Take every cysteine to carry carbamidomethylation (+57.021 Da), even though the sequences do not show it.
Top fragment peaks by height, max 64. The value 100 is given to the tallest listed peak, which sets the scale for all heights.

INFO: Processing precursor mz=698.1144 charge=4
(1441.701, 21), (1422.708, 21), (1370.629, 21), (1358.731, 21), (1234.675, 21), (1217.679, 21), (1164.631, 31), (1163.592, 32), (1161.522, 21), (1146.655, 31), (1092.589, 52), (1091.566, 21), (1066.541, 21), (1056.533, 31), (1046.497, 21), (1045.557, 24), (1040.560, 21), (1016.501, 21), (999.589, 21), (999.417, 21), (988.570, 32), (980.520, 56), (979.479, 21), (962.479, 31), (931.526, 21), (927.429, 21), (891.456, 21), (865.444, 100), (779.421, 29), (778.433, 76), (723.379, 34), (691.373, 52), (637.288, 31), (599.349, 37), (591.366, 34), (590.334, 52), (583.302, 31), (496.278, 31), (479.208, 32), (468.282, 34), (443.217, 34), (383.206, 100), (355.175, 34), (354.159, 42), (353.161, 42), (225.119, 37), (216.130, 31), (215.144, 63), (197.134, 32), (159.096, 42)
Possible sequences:
#1 ELSAIGSDTTPLPSWAALNSSTWGSLK (confidence 90%)
Formula: C124H193N31O42; Calculated mass: 2788.3919 Da; Precursor error: +13.1 ppm; Matched intensity: 40%; Bonds covered: 9 of 26; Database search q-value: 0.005; Protein: Sorting nexin-8 (SNX8, Q9Y5X2); Location: 259-285; Species: Homo sapiens; Observed mass: 2788.428 Da
Ions assigned: b4-H2O = 383.206, y8 = 865.444, y7 = 778.433, a2 = 215.144, y5 = 590.334, y6 = 691.373, y10 = 1092.589, b2-H2O = 225.119, y11 = 1163.592, b5-H2O = 496.278, y9-NH3 = 962.479, y20²⁺ = 1066.541, y9 = 979.479, y12 = 1234.675

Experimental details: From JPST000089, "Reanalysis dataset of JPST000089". Source species: Homo sapiens. The sample: strain: TIG-120; material: dermal fibroblast cells. Cleaved with trypsin. The data come from TripleTOF 5600.